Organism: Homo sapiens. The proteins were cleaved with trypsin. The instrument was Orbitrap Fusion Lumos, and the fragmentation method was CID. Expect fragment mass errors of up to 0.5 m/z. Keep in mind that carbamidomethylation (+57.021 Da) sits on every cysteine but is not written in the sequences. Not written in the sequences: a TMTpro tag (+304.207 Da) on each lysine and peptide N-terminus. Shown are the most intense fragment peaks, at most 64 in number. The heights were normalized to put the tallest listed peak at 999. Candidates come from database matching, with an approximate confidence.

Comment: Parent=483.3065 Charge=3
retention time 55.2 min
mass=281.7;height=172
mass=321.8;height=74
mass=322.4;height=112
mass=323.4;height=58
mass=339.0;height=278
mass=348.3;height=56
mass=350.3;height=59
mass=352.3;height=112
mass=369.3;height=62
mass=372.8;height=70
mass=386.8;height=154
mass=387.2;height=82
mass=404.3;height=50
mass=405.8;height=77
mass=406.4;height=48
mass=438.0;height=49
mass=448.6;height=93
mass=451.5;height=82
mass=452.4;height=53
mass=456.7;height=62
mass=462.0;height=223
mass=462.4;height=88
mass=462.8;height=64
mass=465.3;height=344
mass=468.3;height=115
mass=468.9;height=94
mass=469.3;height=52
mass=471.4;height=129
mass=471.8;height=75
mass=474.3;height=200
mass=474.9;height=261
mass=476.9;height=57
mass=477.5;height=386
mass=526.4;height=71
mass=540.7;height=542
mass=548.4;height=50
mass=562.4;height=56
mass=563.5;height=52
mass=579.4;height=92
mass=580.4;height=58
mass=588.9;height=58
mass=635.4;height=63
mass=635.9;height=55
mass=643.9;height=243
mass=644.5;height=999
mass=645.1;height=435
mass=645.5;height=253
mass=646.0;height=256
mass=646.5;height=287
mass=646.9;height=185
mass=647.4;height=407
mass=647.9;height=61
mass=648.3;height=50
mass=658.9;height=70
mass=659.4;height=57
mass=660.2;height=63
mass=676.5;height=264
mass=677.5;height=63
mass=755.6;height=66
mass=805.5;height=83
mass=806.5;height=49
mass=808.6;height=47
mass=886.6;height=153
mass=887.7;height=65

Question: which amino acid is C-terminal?
Arginine, written R.

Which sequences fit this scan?
  TRPLPPLPPR | very strong, 99%

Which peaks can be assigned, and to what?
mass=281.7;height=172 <b(2)(2+) or y(5)-17(2+)>
mass=321.8;height=74 <?>
mass=322.4;height=112 <?>
mass=323.4;height=58 <?>
mass=339.0;height=278 <y(6)(2+)>
mass=348.3;height=56 <?>
mass=350.3;height=59 <?>
mass=352.3;height=112 <y(3)-17>
mass=369.3;height=62 <y(3)>
mass=372.8;height=70 <?>
mass=386.8;height=154 <b(4)(2+) or y(7)-17(2+)>
mass=387.2;height=82 <?>
mass=404.3;height=50 <?>
mass=405.8;height=77 <?>
mass=406.4;height=48 <b(1)>
mass=438.0;height=49 <?>
mass=448.6;height=93 <?>
mass=451.5;height=82 <?>
mass=452.4;height=53 <?>
mass=456.7;height=62 <?>
mass=462.0;height=223 <?>
mass=462.4;height=88 <?>
mass=462.8;height=64 <?>
mass=465.3;height=344 <y(4)-17>
mass=468.3;height=115 <?>
mass=468.9;height=94 <?>
mass=469.3;height=52 <?>
mass=471.4;height=129 <?>
mass=471.8;height=75 <?>
mass=474.3;height=200 <?>
mass=474.9;height=261 <b(6)-18(2+)>
mass=476.9;height=57 <?>
mass=477.5;height=386 <p-18(3+)>
mass=526.4;height=71 <?>
mass=540.7;height=542 <b(7)(2+)>
mass=548.4;height=50 <?>
mass=562.4;height=56 <b(2)>
mass=563.5;height=52 <?>
mass=579.4;height=92 <y(5)>
mass=580.4;height=58 <?>
mass=588.9;height=58 <b(8)(2+)>
mass=635.4;height=63 <?>
mass=635.9;height=55 <?>
mass=643.9;height=243 <?>
mass=644.5;height=999 <?>
mass=645.1;height=435 <?>
mass=645.5;height=253 <?>
mass=646.0;height=256 <?>
mass=646.5;height=287 <?>
mass=646.9;height=185 <?>
mass=647.4;height=407 <?>
mass=647.9;height=61 <?>
mass=648.3;height=50 <?>
mass=658.9;height=70 <?>
mass=659.4;height=57 <b(3)>
mass=660.2;height=63 <?>
mass=676.5;height=264 <y(6)>
mass=677.5;height=63 <y(6)+i>
mass=755.6;height=66 <?>
mass=805.5;height=83 <?>
mass=806.5;height=49 <?>
mass=808.6;height=47 <?>
mass=886.6;height=153 <y(8)>
mass=887.7;height=65 <y(8)+i>

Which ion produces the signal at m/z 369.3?
The m/z 369.3 peak is y(3), meaning the last 3 residues (PPR), charge 1+.

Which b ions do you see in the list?
b1, b2, b3, b7 and b8.